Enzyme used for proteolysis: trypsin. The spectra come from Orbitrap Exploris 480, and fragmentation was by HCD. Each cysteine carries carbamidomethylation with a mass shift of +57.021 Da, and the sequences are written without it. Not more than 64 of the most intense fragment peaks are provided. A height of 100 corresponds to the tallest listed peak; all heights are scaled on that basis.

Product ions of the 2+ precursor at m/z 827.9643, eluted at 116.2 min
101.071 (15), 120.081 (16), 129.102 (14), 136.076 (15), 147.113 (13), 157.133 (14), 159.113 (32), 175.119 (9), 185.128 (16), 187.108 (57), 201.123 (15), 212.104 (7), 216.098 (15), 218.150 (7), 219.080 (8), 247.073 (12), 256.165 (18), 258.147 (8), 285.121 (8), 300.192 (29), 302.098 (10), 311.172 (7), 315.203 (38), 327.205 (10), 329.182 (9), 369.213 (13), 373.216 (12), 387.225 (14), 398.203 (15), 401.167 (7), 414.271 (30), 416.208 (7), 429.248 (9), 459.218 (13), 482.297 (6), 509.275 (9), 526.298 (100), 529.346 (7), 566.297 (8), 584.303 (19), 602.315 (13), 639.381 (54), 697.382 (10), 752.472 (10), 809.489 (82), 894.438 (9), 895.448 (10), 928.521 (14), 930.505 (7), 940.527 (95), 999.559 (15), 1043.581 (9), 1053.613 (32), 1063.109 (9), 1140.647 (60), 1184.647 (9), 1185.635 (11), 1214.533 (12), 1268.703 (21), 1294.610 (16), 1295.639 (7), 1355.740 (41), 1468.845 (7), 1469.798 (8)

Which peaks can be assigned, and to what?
[(526.298, "y5"), (940.527, "y9"), (809.489, "y8"), (1140.647, "y11"), (187.108, "b2"), (639.381, "y6"), (1355.740, "y13"), (315.203, "y3"), (1053.613, "y10"), (159.113, "a2"), (300.192, "b3"), (1268.703, "y12"), (584.303, "b6-H2O"), (101.071, "immonium Q"), (201.123, "y2-NH3"), (216.098, "int(SQ)"), (387.225, "b4"), (129.102, "y1-H2O"), (147.113, "y1"), (602.315, "b6"), (369.213, "b4-H2O"), (752.472, "y7"), (697.382, "b7-H2O"), (329.182, "int(ISQ)"), (429.248, "y4"), (509.275, "y5-NH3"), (311.172, "int(ISQ-H2O)"), (218.150, "y2"), (212.104, "int(PN)")]

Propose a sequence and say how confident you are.
#1 SVISQSIMGILPNPAK | 0.99

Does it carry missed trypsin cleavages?
No site was missed.

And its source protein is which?
ATP-binding component of ABC transporter (pRL110054, Q1M6Y3, Rhizobium johnstonii), residues 51 to 66 (shared; other genes: 7).